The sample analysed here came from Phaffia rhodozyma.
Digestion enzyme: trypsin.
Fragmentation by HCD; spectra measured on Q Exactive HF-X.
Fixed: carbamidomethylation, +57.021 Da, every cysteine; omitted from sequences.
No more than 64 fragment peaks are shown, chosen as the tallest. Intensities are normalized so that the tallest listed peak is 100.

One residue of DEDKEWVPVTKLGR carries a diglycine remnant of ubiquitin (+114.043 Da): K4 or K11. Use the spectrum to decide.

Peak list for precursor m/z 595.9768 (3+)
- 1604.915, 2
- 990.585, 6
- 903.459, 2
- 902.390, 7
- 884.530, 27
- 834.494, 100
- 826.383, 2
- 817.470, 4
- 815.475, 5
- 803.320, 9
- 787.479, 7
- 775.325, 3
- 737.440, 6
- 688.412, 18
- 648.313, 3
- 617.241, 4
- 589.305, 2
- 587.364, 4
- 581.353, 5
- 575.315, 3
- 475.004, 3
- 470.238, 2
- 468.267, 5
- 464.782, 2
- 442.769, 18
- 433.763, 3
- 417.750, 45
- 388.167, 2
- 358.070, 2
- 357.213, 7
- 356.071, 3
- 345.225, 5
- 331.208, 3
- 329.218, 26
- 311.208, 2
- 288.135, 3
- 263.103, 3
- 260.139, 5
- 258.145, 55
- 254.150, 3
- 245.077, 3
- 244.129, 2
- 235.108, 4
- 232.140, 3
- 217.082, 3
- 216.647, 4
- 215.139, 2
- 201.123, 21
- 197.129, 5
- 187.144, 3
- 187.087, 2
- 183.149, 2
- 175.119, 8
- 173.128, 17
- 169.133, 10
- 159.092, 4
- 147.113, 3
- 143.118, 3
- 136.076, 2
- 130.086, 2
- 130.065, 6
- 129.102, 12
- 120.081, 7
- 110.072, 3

Fits K11, not K4: y7²⁺ at 442.769, y5 at 688.412 and y7 at 884.530. The peptide is DEDKEWVPVTK[GG]LGR; the site is K11.

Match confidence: 99%
Interpreted peaks:
159.092  immonium W
175.119  y1
217.082  a2
232.140  y2
245.077  b2
345.225  y3
433.763  y7-H2O²⁺
442.769  y7²⁺
587.364  y4
617.241  b5
688.412  y5
775.325  a6
787.479  y6
803.320  b6
884.530  y7
902.390  b7